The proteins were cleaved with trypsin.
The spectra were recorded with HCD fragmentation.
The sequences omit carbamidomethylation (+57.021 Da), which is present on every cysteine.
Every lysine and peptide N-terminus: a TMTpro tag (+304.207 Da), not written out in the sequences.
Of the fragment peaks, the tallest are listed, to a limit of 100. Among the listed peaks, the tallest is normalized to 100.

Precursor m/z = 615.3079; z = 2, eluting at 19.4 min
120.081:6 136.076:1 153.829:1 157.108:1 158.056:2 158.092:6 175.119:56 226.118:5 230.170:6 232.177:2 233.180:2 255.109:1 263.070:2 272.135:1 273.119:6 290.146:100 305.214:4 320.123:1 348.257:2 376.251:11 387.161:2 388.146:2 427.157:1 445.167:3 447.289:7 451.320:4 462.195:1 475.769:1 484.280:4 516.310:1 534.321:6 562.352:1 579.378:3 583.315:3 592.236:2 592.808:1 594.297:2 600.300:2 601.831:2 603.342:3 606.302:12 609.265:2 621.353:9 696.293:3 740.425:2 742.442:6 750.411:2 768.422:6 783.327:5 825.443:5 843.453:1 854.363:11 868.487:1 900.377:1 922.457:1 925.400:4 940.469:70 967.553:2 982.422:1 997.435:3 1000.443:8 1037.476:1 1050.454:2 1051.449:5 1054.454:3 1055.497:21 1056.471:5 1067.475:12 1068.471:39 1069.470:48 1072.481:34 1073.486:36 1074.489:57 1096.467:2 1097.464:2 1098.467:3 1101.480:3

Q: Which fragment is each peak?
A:
y1	175.119
y2	290.146
y4	462.195
y5	609.265
y6	696.293
y7	783.327
y8	854.363
b1	376.251
b2	447.289
b3	534.321
b4	621.353
b5	768.422
b6	825.443
b7	940.469
b8	1055.497
y1-H2O	157.108
y1-NH3	158.092
y2-H2O	272.135
y2-NH3	273.119
y3-H2O	387.161
y3-NH3	388.146
y4-NH3	445.167
y5-NH3	592.236
b3-H2O	516.310
b4-H2O	603.342
b5-H2O	750.411
b7-H2O	922.457
a1	348.257
a5	740.425
precursor-H2O++	606.302
internal FGD	320.123
Imm-F	120.081
tag ion	305.214

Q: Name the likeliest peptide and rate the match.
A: AASSFGDDR
Match probability: 99%

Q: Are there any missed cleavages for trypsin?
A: None were missed.